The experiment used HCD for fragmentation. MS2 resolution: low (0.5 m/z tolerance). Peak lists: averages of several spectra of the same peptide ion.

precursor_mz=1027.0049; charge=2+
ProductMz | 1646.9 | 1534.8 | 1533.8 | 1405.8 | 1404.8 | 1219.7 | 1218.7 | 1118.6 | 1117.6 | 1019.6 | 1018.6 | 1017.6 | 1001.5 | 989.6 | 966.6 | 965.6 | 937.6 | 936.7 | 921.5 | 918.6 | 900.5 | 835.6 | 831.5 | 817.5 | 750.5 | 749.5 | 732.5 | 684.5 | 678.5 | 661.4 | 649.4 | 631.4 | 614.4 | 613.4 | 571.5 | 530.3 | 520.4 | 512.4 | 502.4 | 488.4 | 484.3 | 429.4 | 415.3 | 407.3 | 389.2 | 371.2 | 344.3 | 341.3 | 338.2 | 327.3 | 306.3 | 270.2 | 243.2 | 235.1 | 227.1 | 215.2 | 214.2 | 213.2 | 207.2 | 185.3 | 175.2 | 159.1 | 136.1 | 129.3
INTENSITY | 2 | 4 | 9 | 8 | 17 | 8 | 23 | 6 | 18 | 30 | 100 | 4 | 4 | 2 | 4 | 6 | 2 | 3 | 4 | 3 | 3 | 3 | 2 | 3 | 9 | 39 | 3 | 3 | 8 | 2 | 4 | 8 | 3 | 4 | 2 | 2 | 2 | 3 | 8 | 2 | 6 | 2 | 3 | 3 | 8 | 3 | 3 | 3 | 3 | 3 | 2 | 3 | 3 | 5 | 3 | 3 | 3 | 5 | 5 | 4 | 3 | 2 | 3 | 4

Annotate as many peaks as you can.
175.2,y1 +R
338.2,y2 +Y
678.5,y6
749.5,y7 +A
921.5,y9 +GD
1018.6,y10 +P
1117.6,y11 +V
1218.7,y12 +T
1404.8,y13 +W
1533.8,y14 +E
1646.9,y15 +L
235.1,b2 +SF
306.3,b3 +A
407.3,b4 +T
520.4,b5 +L
649.4,b6 +E
835.6,b7 +W
661.4,y6-17
732.5,y7-17
1001.5,y10-17
389.2,b4-18
502.4,b5-18
631.4,b6-18
817.5,b7-18
918.6,b8-18
1017.6,b9-18
207.2,a2
136.1,imm. Y
159.1,imm. W
750.5,y7 iso1
1019.6,y10 iso1
1118.6,y11 iso1
1219.7,y12 iso1
1405.8,y13 iso1
1534.8,y14 iso1

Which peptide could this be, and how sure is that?
SFATLEWTVPGDAPSGVYR - confident, 99%

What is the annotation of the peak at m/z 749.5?
The peak at m/z 749.5 comes from y7, that is, the last 7 residues (APSGVYR), charge 1+.